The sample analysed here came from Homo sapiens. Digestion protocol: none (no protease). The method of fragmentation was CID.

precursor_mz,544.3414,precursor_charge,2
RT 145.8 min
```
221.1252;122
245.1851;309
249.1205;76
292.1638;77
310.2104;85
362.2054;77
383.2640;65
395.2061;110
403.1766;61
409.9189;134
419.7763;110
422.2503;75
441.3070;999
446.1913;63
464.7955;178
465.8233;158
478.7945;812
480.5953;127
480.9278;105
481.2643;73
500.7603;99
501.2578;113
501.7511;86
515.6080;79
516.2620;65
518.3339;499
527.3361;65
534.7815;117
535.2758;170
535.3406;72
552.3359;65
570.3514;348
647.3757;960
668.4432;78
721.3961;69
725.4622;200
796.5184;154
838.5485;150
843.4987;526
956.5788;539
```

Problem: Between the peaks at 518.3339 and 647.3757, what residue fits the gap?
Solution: Gap 129.0418: glutamate (E), residue mass 129.0426.

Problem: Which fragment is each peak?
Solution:
- 441.3070: y4
- 647.3757: b5
- 478.7945: b8 2+
- 956.5788: b8
- 843.4987: b7
- 518.3339: b4
- 570.3514: y5
- 245.1851: y2
- 796.5184: y7
- 310.2104: internal PVL
- 292.1638: b2
- 422.2503: b7 2+
- 535.3406: p-H2O 2+
- 552.3359: y5-H2O

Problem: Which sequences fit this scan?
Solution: YKLLEPVLL
Estimated probability: 99%

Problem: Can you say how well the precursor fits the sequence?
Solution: The calculated m/z comes out at 544.3417, for an error of -0.6 ppm.

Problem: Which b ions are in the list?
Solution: b2, b4, b5, b7 and b8.